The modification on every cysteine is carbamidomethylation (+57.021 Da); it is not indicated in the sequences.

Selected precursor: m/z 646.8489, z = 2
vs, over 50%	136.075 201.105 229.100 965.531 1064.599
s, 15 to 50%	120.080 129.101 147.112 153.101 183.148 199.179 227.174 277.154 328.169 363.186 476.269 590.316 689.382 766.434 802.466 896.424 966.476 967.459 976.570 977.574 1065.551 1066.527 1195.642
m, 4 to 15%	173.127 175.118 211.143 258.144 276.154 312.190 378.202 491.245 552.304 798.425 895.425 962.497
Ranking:
  PMVYLVNLSEK (99%)
Modified residues: none; Calculated monoisotopic mass: 1291.6846 Da; Error: -1.1 ppm; Matched intensity: 60%
Peak identities: b2 at 229.100; a2 at 201.105; y8 at 965.531; y9 at 1064.599; Y immonium at 136.075; y6 at 689.382; y7 at 802.466; y5 at 590.316; b3 at 328.169; y10 at 1195.642; y1-18 at 129.101; y1 at 147.112; y3 at 363.186; y4 at 476.269; internal YL at 277.154; y2-18 at 258.144; y2 at 276.154

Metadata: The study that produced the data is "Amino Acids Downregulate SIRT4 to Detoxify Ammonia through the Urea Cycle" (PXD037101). The sample under study is from Mus musculus. Experimental condition: material: liver; extract: carbamyl-lysine peptide immunoenrichment. Peptides were produced with trypsin as the protease. Instrument = Orbitrap Fusion Lumos; fragmentation = HCD.